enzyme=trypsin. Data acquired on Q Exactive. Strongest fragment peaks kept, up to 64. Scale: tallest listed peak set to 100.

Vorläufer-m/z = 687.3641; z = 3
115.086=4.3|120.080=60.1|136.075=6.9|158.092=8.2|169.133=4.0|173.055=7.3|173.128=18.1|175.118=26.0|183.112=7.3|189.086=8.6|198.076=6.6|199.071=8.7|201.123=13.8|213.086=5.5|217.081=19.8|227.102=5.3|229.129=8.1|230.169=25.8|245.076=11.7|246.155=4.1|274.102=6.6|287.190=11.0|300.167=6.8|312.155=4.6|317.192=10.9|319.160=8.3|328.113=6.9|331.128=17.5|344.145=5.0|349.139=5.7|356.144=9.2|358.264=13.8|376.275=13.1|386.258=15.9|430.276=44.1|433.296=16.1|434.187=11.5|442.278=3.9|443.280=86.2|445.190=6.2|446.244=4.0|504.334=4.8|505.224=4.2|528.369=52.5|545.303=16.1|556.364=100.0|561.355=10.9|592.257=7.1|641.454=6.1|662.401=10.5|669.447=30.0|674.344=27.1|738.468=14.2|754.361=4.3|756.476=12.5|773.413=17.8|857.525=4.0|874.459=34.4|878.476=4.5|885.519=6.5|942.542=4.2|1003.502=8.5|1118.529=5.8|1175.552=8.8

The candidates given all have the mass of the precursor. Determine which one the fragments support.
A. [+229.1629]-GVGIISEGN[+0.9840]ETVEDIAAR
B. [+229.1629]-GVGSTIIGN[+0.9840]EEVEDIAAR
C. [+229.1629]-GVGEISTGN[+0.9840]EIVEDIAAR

Choice A ([+229.1629]-GVGIISEGN[+0.9840]ETVEDIAAR). Totals of matched b and y ions: 19 for A, 11 for B and 10 for C.

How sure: 0.98
Fragment matches: 175.118 y1, 246.155 y2, 317.192 y3, 430.276 y4, 545.303 y5, 674.344 y6, 773.413 y7, 874.459 y8, 1003.502 y9, 1118.529 y10, 1175.552 y11, 287.190 b1, 386.258 b2, 443.280 b3, 556.364 b4, 669.447 b5, 756.476 b6, 885.519 b7, 942.542 b8, 158.092 y1-NH3, 229.129 y2-NH3, 300.167 y3-NH3, 738.468 b6-H2O, 358.264 a2, 528.369 a4, 641.454 a5, 857.525 a7, 173.055 int. GN[+0.9840], 173.128 int. IS-CO, 183.112 int. IS-H2O, 189.086 int. SE-CO, 199.071 int. SE-H2O, 201.123 int. IS, 217.081 int. SE, 245.076 int. N[+0.9840]E, 274.102 int. SEG, 344.145 int. VED, 445.190 int. N[+0.9840]ETV, 230.169 tag ion